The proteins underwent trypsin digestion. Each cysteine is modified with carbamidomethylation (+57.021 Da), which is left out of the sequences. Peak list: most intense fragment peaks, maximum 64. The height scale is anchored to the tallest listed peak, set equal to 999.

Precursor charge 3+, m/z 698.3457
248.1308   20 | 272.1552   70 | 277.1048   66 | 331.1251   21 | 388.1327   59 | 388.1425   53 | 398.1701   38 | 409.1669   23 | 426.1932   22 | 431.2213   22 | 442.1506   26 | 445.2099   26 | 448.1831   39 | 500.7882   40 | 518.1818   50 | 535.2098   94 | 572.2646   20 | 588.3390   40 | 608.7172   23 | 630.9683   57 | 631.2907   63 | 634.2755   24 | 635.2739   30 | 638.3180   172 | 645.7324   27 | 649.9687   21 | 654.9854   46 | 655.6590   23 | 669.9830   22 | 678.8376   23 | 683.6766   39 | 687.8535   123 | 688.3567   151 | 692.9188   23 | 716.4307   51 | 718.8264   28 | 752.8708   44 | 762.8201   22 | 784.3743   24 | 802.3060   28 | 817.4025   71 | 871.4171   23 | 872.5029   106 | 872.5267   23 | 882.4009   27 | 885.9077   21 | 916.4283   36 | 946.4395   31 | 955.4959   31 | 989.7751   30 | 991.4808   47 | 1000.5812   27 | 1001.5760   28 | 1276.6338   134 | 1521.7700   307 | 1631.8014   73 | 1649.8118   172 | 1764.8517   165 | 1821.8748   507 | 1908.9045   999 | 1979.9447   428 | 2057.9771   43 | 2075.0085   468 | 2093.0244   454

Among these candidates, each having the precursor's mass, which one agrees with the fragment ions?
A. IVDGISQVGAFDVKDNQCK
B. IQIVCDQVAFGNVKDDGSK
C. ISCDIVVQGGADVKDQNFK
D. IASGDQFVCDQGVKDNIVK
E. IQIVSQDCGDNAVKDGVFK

Candidate D.

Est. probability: 0.99
Fragment ions: 272.1552 [b3], 331.1251 [int ASGD], 388.1425 [int SGDQ], 426.1932 [b5-H2O], 448.1831 [int GDQF], 500.7882 [y9^2], 572.2646 [b6], 588.3390 [y5], 638.3180 [y11^2], 678.8376 [y12-H2O^2], 687.8535 [y12^2], 688.3567 [y12^2+i], 716.4307 [y6], 752.8708 [y13-NH3^2], 872.5267 [y8], 946.4395 [y17-NH3^2], 1000.5812 [y9], 1001.5760 [y9+i], 1521.7700 [y13], 1631.8014 [y14-H2O], 1649.8118 [y14], 1764.8517 [y15], 1821.8748 [y16], 1908.9045 [y17], 1979.9447 [y18], 2093.0244 [parent]